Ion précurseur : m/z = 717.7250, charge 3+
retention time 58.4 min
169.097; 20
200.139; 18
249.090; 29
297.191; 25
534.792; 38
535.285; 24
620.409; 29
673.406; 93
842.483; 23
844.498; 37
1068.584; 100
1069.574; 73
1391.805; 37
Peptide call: M(ox)TSQPAKPLLPESGRPGGLAK, good, 90%
Precursor mass error: +0.6 ppm
Explained intensity: 65%
Bonds covered: 5 of 20
Organism: Chlamydomonas reinhardtii
Residues the ladder does not order: M1-T2, S3-Q4, P5-K7, P8-L10, P11-E12, S13-K21
Ions assigned:
169.097; 20 <internal PA>
200.139; 18 <y2-H2O>
249.090; 29 <b2>
297.191; 25 <internal PAK>
534.792; 38 <y11++>
535.285; 24 <?>
620.409; 29 <internal PAKPLL>
673.406; 93 <?>
842.483; 23 <y9>
844.498; 37 <y17++>
1068.584; 100 <y11>
1069.574; 73 <?>
1391.805; 37 <y14>

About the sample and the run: The sample was sourced from Chlamydomonas reinhardtii. Soluble secretome of mating Chlamydomonas reinhardtii gametes (plus and minus mixed) was analysed to find proteases and cleaved extracellular matrix proteins such as pherophorins. Proteins were fractionated by SDS-PAGE gel slices and identified by LC-MS/MS. Runs are replicate secretome preparations without a comparison between conditions. The sample: material: soluble secretome of mating gametes; extract: SDS-PAGE gel slice, tryptic digest. Protein cleavage by trypsin. Data were collected on Orbitrap Fusion.